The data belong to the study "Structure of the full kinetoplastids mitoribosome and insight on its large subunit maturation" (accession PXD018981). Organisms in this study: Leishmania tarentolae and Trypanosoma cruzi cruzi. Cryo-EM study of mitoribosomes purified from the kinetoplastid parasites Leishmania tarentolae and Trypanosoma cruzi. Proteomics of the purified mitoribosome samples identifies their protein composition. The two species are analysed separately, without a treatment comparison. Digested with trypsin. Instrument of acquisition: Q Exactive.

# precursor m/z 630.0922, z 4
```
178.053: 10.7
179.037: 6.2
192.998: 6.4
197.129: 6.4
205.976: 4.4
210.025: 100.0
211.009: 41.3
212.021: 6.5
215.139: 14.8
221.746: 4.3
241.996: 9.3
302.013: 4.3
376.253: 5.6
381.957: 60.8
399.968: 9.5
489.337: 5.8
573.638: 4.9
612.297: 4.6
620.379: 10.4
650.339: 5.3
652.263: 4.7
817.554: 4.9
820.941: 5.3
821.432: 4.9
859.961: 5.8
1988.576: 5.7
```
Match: ELNTLTKPRMDLIDEQMLTKK 90%
PTMs: none; Mass error: +2.2 ppm; Share of listed intensity explained: 13%; Bonds covered: 5 of 20; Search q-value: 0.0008; Observed mass: 2516.340 Da
Fragment matches:
| m/z | ion |
|---|---|
| 215.139 | a2 |
| 376.253 | y3 |
| 489.337 | y4 |
| 620.379 | y5 |
| 650.339 | b11++ |
| 820.941 | b14++ |